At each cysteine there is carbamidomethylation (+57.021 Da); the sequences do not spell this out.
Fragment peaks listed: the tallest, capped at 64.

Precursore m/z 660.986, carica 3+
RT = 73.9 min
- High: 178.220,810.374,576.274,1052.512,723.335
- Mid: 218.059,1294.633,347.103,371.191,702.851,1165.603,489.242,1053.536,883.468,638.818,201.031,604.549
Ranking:
- GCEVIQEIK[+114.0429]SFSQEGR (confidence 99%)
Elemental formula: C82H133N25O30S | Theoretical neutral mass: 1979.9371 Da | Explained intensity: 70% | Cleavages seen: 9 of 15 | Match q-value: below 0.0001 | Protein's organism: Homo sapiens | Observed mass: 1979.936 Da | Residues the ladder does not order: G1-C2, V4-Q6, Q13-R16
Peaks accounted for: 489.242 = y4, 576.274 = y5, 723.335 = y6, 810.374 = y7, 1052.512 = y8, 1165.603 = y9, 1294.633 = y10, 218.059 = b2, 347.103 = b3, 638.818 = y10-H2O^2+, 702.851 = y11-H2O^2+, 371.191 = int(IQE)

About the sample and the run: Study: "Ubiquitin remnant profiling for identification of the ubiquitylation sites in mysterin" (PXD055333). The sample was sourced from Homo sapiens. Sample conditions: strain: HEK293T; material: cells; genotype: mysterin wild type overexpression; extract: K-ε-GG ubiquitin remnant peptide enrichment. The proteins were cleaved with trypsin. Fragmentation: HCD; instrument: Orbitrap Fusion Lumos.